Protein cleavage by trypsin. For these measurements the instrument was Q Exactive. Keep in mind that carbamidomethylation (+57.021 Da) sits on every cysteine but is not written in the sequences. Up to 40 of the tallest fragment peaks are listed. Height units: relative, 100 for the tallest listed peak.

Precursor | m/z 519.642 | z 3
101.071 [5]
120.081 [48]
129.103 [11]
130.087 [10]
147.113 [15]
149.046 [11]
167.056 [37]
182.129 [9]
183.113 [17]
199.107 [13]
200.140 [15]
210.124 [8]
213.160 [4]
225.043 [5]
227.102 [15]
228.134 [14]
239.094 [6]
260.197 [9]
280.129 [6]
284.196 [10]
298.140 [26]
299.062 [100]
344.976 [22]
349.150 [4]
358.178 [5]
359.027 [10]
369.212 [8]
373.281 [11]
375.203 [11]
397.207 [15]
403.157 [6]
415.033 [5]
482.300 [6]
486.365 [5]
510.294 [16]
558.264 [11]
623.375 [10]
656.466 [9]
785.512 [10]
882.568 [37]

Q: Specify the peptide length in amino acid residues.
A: It has 14 residues.

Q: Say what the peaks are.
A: 147.113 -> y1 | 260.197 -> y2 | 373.281 -> y3 | 486.365 -> y4 | 656.466 -> y6 | 785.512 -> y7 | 882.568 -> y8 | 228.134 -> b2 | 375.203 -> b3 | 129.103 -> y1-H2O | 130.087 -> y1-NH3 | 210.124 -> b2-H2O | 358.178 -> b3-NH3 | 558.264 -> b5-H2O | 101.071 -> a1 | 200.140 -> a2 | 280.129 -> int(PEA-H2O) | 284.196 -> int(AVL) | 298.140 -> int(PEA) | 349.150 -> int(FSN) | 397.207 -> int(VPEA) | 510.294 -> int(PEAVL) | 623.375 -> int(PEAVLL) | 120.081 -> immonium F

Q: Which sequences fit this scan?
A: QVFSNVPEAVLLLK, probability 99%

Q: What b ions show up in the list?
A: b2 and b3.

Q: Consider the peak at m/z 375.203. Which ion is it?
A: The ion observed at m/z 375.203 is b3. It represents the first 3 residues (QVF), charge 1+.